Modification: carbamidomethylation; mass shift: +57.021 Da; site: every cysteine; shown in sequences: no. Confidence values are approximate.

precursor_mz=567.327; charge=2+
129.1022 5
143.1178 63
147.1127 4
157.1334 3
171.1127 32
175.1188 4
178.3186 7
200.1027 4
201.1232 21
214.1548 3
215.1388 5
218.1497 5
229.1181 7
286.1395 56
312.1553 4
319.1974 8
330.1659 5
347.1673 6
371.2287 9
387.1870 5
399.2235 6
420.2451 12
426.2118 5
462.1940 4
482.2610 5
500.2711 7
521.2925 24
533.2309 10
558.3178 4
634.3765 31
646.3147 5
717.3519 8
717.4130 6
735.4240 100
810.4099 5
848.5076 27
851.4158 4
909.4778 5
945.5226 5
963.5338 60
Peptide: GLDITLTTTAK
Confidence in the match: near certain, 99%
Elemental formula: C49H88N12O18; Calculated monoisotopic mass: 1132.6340 Da; Residues the ladder does not order: G1-L2
Annotation:
129.1022 5 y1-18
143.1178 63 a2
147.1127 4 y1
157.1334 3 ?
171.1127 32 b2
175.1188 4 ?
178.3186 7 ?
200.1027 4 ?
201.1232 21 y2-17
214.1548 3 ?
215.1388 5 internal IT
218.1497 5 y2
229.1181 7 internal LD
286.1395 56 b3
312.1553 4 internal DIT-18
319.1974 8 y3
330.1659 5 internal DIT
347.1673 6 ?
371.2287 9 a4
387.1870 5 ?
399.2235 6 b4
420.2451 12 y4
426.2118 5 ?
462.1940 4 ?
482.2610 5 b5-18
500.2711 7 b5
521.2925 24 y5
533.2309 10 ?
558.3178 4 precursor-18(2+)
634.3765 31 y6
646.3147 5 ?
717.3519 8 ?
717.4130 6 y7-18
735.4240 100 y7
810.4099 5 ?
848.5076 27 y8
851.4158 4 ?
909.4778 5 ?
945.5226 5 y9-18
963.5338 60 y9

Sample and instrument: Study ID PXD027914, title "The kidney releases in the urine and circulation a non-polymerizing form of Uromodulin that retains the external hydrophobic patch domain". Experimental condition: organism: Homo sapiens; method: Orbitrap Fusion Lumos, trypsin digest, EThcD. The sample was digested using trypsin. Note that fragmentation was by HCD.